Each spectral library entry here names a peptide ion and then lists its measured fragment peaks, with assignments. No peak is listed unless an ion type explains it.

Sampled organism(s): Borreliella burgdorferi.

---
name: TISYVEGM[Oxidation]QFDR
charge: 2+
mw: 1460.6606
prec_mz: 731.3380
mz: [101.071, 102.055, 120.081, 136.076, 158.093, 175.119, 187.144, 197.129, 215.139, 284.161, 286.139, 290.146, 302.172, 350.173, 447.224, 705.333, 769.331, 834.377, 880.363, 898.374, 933.445, 997.443, 1096.508, 1160.507, 1183.539, 1247.537]
i: [7, 4, 7, 15, 4, 30, 100, 10, 31, 17, 4, 4, 11, 4, 5, 22, 22, 34, 4, 32, 26, 23, 14, 9, 59, 32]
label: ["imm. Q", "imm. E", "imm. F", "imm. Y", "y1-NH3", "y1", "a2", "b2-H2O", "b2", "b3-H2O", "int(VEG)", "y2", "b3", "int(SYV)", "b4-H2O", "y6-CH4SO", "y6", "y7-CH4SO", "y7-H2O", "y7", "y8-CH4SO", "y8", "y9-CH4SO", "y9", "y10-CH4SO", "y10"]
Confidence: 0.99

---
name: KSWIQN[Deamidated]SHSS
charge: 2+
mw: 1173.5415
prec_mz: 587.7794
mz: [84.045, 84.081, 86.097, 101.108, 110.071, 159.092, 193.082, 198.124, 199.108, 216.135, 312.131, 330.141, 340.128, 387.204, 399.162, 402.215, 417.174, 427.159, 487.305, 491.744, 514.189, 515.298, 532.201, 535.259, 578.774, 642.249, 643.234, 660.259, 755.331, 758.387, 773.344, 827.408, 845.415, 941.411, 959.424, 1028.446, 1046.458]
i: [7, 100, 45, 14, 93, 14, 11, 19, 10, 18, 38, 24, 8, 9, 19, 7, 27, 11, 19, 10, 16, 11, 38, 14, 8, 27, 51, 16, 8, 19, 30, 12, 17, 16, 16, 18, 33]
label: ["imm. Q-NH3", "imm. K-NH3", "imm. L/I", "a1", "imm. H", "imm. W", "y2", "b2-H2O", "b2-NH3", "b2", "y3-H2O", "y3", "int(N[Deamidated]SH)", "int(SWI)", "y4-H2O", "b3", "y4", "int(N[Deamidated]SHS)", "a4", "b8++", "y5-H2O", "b4", "y5", "b9++", "parent-H2O++", "y6-H2O", "y6-NH3", "y6", "y7-H2O", "b6", "y7", "b7-H2O", "b7", "y8-H2O", "y8", "y9-H2O", "y9"]
Confidence: 0.99

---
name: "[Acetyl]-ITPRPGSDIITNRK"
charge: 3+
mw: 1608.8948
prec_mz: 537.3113
mz: [129.102, 130.086, 147.113, 372.739, 417.257, 518.306, 610.295, 631.390, 677.385, 718.904, 719.406, 727.910, 744.475, 1100.611]
i: [100, 13, 24, 3, 3, 19, 5, 11, 45, 3, 3, 31, 5, 7]
label: ["y1-H2O", "y1-NH3", "y1", "y6++", "y3", "y4", "int(PRPGSD)", "y5", "y12++", "y13-H2O++", "y13-H2O++ isotope", "y13++", "y6", "y10"]
Confidence: 0.90

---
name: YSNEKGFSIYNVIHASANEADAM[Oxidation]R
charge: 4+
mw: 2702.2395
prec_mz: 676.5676
mz: [110.071, 120.081, 136.076, 175.119, 223.108, 251.103, 258.109, 329.194, 377.182, 393.192, 444.221, 494.190, 508.219, 515.258, 562.760, 579.257, 594.760, 651.299, 708.300, 757.857, 758.348, 839.388, 895.397, 897.432, 913.408, 916.413, 980.411, 987.451, 1008.475, 1009.487, 1026.492, 1051.449, 1124.511, 1188.507, 1237.585]
i: [22, 28, 100, 15, 9, 6, 6, 14, 7, 15, 25, 6, 26, 16, 5, 20, 9, 5, 8, 6, 6, 10, 9, 5, 22, 15, 12, 20, 5, 5, 17, 19, 16, 10, 5]
label: ["imm. H", "imm. F", "imm. Y", "y1", "a2", "b2", "int(ADA)", "y3-CH4SO", "int(YNV)", "y3", "y4-CH4SO", "b4", "y4", "y5-CH4SO", "y11-CH4SO++", "y5", "y11++", "y12++", "y6", "y14++", "y7-CH4SO", "y15++", "b8-H2O", "b16-NH3++", "b8", "y9-CH4SO", "y9", "y10-CH4SO", "b9-H2O", "b9-H2O isotope", "b9", "y10", "y11-CH4SO", "y11", "y12-CH4SO"]
Confidence: 0.99

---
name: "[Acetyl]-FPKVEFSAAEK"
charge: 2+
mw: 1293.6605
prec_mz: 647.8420
mz: [102.055, 129.103, 130.087, 143.082, 147.113, 173.092, 201.088, 258.146, 276.156, 347.194, 382.689, 418.231, 430.719, 439.232, 474.750, 496.271, 505.277, 638.838, 764.371, 849.449, 859.443, 860.432, 863.439, 877.455, 920.493, 930.490, 931.470, 948.492, 991.537, 1002.503, 1019.529, 1148.572]
i: [15, 57, 45, 5, 65, 5, 7, 62, 33, 41, 10, 21, 5, 15, 5, 4, 25, 11, 100, 15, 6, 8, 5, 79, 8, 8, 10, 66, 5, 5, 39, 17]
label: ["imm. E", "y1-H2O", "y1-NH3", "int(AA)", "y1", "int(AE-CO)", "int(AE)", "y2-H2O", "y2", "y3", "y7-NH3++", "y4", "b7-NH3++", "b7++", "b8++", "y9-NH3++", "y5", "parent-H2O++", "y7-NH3", "a7", "b7-H2O", "b7-NH3", "y8-NH3", "b7", "a8", "b8-H2O", "b8-NH3", "b8", "y9-NH3", "b9-NH3", "b9", "b10"]
Confidence: 0.90